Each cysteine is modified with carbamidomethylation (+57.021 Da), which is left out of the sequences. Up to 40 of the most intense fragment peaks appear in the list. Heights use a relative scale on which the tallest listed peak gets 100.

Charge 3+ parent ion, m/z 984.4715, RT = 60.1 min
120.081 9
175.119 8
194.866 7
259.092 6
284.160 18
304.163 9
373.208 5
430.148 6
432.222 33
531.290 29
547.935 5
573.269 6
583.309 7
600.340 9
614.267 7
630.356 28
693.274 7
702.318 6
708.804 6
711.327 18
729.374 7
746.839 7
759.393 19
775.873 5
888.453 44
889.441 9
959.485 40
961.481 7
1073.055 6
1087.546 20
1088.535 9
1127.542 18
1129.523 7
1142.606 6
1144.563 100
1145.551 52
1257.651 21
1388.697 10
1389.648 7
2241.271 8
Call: STLANLEGEETFEAAMLGQAEEVVQER
Est. probability: 0.99
PTMs: none
Chemical formula: C124H199N33O48S
Intensity explained: 78%
Cleavages seen: 16 of 26
Source protein: T-complex protein 1 subunit alpha (TCP1, P17987)
Protein positions: 329-355
Protein's organism: Homo sapiens
Measured neutral mass: 2950.393 Da
Assigned peaks: Imm-F (120.08), y1 (175.12), int EE (259.09), b3-18 (284.16), y2 (304.16), b4 (373.21), y3 (432.22), y4 (531.29), b6-17 (583.31), b6 (600.34), y5 (630.36), b7 (729.37), y6 (759.39), y7 (888.45), y8 (959.49), y9 (1087.55), b11-18 (1127.54), y10 (1144.56), b11 (1145.55), y11 (1257.65), y12 (1388.70)

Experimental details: Sample source (organism): Homo sapiens. Spectra were acquired by HCD fragmentation.